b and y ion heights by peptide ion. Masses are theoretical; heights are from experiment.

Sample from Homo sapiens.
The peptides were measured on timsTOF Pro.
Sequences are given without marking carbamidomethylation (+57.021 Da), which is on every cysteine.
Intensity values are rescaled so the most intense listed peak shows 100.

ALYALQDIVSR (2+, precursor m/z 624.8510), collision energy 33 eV
262.151:57% y2
348.192:38% b3
419.229:46% b4
474.303:46% y4
532.313:38% b5
589.330:26% y5
660.372:44% b6
717.389:44% y6
775.398:47% b7
830.473:100% y7
901.510:43% y8
1064.573:42% y9

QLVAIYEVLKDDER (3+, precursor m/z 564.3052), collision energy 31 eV
304.162:65% y2
341.218:41% b3
437.735:78% y7^2+
534.215:100% y4
583.788:72% y9^2+
636.864:63% b11^2+
640.330:74% y10^2+
662.310:98% y5
675.849:38% y11^2+
725.383:57% y12^2+
775.394:75% y6
874.463:27% y7
916.514:13% b8
1003.505:23% y8
1166.569:47% y9

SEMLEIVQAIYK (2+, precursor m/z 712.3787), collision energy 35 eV
217.082:39% b2
310.176:22% y2
348.122:21% b3
423.260:21% y3
461.206:31% b4
494.297:44% y4
590.249:39% b5
622.356:31% y5
703.333:22% b6
721.424:100% y6
802.401:11% b7
834.508:81% y7
930.460:22% b8
963.551:62% y8
1001.497:12% b9
1076.635:17% y9
1114.581:20% b10
1207.676:20% y10
1277.645:27% b11

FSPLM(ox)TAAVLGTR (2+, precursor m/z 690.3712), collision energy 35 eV
333.188:60% y3
445.245:51% b4
446.272:39% y4
545.341:35% y5
592.280:9% b5
616.378:43% y6
687.415:61% y7
788.462:100% y8
935.498:37% y9
1047.554:24% b10
1048.582:40% y10
1145.635:9% y11
1232.667:11% y12

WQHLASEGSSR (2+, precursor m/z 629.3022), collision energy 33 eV
452.204:96% b3
535.247:76% y5
565.288:64% b4
622.279:74% y6
693.316:35% y7
806.400:100% y8
943.459:29% y9

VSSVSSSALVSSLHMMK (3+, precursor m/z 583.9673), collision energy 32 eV
274.140:91% b3
278.153:59% y2
546.253:27% y4
634.304:35% b7
659.337:64% y5
689.347:65% y13^2+
738.881:79% y14^2+
746.369:46% y6
782.397:35% y15^2+
802.395:66% b16^2+
833.401:100% y7
932.469:45% y8
1045.553:38% y9
1116.590:39% y10
1203.622:27% y11
1290.654:42% y12
1377.687:31% y13

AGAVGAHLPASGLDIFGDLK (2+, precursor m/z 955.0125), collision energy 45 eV
375.224:44% y3
427.230:75% b6
432.245:96% y4
564.289:64% b7
579.314:19% y5
677.373:83% b8
692.398:42% y6
1064.562:25% y10
1102.600:100% b13
1217.627:60% b14
1232.652:64% y12
1345.736:81% y13

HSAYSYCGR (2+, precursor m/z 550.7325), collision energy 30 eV
459.199:54% b4
555.234:100% y4
642.266:46% y5
805.330:57% y6
876.367:46% y7
926.346:26% b8
963.399:55% y8

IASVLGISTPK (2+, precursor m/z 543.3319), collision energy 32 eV
244.166:54% y2
345.213:48% y3
432.245:22% y4
484.313:35% b5
541.334:6% b6
545.329:42% y5
602.351:53% y6
715.435:32% y7
814.503:46% y8
901.535:53% y9
972.572:100% y10

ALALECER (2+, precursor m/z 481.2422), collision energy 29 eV
464.192:59% y3
593.235:75% y4
706.319:50% y5
777.356:100% y6
890.440:20% y7

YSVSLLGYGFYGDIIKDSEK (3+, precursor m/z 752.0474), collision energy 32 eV
584.298:47% y10^2+
606.309:61% y5
719.393:34% y6
767.875:21% y13^2+
946.477:100% b17^2+
1002.520:59% y18^2+
1004.526:55% y9